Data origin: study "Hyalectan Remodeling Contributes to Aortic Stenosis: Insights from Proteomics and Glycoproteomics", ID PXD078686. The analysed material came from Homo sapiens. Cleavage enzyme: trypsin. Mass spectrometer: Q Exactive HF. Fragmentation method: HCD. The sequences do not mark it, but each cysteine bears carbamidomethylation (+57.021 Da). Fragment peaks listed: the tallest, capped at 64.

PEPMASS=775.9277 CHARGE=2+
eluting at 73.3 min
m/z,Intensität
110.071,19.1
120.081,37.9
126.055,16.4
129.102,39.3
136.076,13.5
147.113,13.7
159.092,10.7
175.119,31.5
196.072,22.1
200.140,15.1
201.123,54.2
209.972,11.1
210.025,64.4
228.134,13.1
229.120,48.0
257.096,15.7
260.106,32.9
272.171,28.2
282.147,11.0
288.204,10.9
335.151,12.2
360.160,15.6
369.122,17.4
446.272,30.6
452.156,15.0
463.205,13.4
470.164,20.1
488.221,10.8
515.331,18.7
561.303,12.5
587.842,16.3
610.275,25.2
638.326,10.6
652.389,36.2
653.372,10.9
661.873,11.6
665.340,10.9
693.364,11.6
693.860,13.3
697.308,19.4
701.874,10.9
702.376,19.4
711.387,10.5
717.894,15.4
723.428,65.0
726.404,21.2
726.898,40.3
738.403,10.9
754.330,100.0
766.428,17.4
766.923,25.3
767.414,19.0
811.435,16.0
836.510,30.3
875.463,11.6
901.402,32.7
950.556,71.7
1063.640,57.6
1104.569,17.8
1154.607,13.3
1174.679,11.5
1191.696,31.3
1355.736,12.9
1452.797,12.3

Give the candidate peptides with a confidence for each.
#1 N(+0.98)LMQLNLAHNILR	secure, 98%

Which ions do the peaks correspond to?
imm H (110.071) | y1 (175.119) | a2 (201.123) | b2 (229.120) | y2 (288.204) | b3 (360.160) | b4 (488.221) | y4 (515.331) | y10-17^2 (587.842) | y5 (652.389) | y11^2 (661.873) | y6 (723.428) | p-18^2 (766.923) | p-17^2 (767.414) | y7 (836.510) | y8 (950.556) | y9 (1063.640) | y10-17 (1174.679) | y10 (1191.696)